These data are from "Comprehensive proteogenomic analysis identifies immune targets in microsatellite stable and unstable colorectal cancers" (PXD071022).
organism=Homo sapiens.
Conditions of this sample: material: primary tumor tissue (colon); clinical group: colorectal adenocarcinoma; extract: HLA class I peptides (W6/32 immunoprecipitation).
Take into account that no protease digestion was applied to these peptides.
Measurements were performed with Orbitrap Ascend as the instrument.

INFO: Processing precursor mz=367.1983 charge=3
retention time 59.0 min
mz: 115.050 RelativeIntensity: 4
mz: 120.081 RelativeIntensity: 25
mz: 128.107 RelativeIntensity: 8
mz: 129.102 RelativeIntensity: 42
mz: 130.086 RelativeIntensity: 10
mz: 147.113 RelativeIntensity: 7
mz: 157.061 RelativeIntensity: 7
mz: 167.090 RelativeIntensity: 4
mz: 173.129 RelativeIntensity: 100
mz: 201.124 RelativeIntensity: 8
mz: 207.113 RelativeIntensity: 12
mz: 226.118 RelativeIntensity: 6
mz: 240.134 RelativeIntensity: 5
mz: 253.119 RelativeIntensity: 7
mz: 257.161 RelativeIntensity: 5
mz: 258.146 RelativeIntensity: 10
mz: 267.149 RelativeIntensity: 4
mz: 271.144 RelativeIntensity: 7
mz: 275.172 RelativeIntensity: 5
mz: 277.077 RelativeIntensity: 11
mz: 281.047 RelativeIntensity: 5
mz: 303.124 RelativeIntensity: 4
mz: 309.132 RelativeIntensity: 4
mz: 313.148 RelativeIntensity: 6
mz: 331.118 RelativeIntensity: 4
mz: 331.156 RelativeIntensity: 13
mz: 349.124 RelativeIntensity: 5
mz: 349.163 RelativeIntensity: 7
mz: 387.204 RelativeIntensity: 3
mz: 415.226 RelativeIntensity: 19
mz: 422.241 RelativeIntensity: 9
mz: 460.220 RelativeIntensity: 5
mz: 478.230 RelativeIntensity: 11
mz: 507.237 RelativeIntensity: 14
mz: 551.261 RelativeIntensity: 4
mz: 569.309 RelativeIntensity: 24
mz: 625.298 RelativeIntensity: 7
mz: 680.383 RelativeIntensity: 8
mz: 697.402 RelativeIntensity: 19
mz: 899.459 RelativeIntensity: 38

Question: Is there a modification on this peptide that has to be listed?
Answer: Modifications to report: none.

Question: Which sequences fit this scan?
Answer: SISDKFFQK
Probability: 0.99

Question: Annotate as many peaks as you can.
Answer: 147.113: y1; 275.172: y2; 422.241: y3; 569.309: y4; 697.402: y5; 899.459: y7; 201.124: b2; 129.102: y1-H2O; 130.086: y1-NH3; 257.161: y2-H2O; 258.146: y2-NH3; 680.383: y5-NH3; 173.129: a2; 478.230: int. SDKF; 120.081: F immonium